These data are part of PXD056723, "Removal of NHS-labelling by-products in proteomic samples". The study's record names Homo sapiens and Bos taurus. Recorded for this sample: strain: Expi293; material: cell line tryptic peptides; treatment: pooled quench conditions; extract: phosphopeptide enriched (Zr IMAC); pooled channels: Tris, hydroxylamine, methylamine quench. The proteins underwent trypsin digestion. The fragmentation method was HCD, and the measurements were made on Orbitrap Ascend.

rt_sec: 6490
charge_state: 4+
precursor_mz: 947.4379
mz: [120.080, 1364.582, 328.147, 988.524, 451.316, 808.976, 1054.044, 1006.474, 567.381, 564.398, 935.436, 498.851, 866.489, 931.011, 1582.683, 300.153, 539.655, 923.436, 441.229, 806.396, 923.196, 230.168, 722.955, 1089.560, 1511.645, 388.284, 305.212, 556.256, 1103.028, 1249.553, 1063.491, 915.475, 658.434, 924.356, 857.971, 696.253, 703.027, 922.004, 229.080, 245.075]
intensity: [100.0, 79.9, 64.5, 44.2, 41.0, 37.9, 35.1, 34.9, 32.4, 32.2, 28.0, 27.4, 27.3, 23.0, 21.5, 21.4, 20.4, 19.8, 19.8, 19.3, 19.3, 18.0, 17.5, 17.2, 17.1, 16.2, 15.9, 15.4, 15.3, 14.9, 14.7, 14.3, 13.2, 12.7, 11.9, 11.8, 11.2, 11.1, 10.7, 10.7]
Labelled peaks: 451.316 [y1+ +K(+304.21)], 564.398 [y2+ +L], 498.851 [y3++ +K(+304.21)], 567.381 [y4++ +H], 857.971 [y9++], 915.475 [y10++ +D], 1103.028 [y13++ +MDE], 229.080 [b2+ +(+42.01)-AD], 328.147 [b3+ +V], 441.229 [b4+ +L], 556.256 [b5+ +D], 806.396 [b7+ +LH], 935.436 [b8+ +E], 1006.474 [b9+ +A], 1063.491 [b10+ +G], 1249.553 [b12+ +GE], 1364.582 [b13+ +D], 1511.645 [b14+ +F], 1582.683 [b15+ +A], 931.011 [b25+++], 658.434 [y6-H3PO4++], 722.955 [y7-H3PO4++], 808.976 [y9-H3PO4++], 866.489 [y10-H3PO4++], 988.524 [y12-H3PO4++], 1054.044 [y13-H3PO4++], 1089.560 [y14-H3PO4++], 300.153 [a3+], 245.075 [internal ED], 120.080 [Imm-F], 305.212 [cleaved tag]
Assignment: (+42.01)-ADVLDLHEAGGEDFAMDEDGDES(+79.97)IHK(+304.21)LK(+304.21)
Conf.: secure
Lower-ranked matches: none
Elemental formula: C147[13C]14H251N36[15N]4O60PS | Error: -10.7 ppm | Explained intensity: 86% | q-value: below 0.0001 | Observed mass: 3785.722 Da | Residues whose order the peaks leave open: A1-D2, L6-H7, G11-E12, M16-E18, G20-I24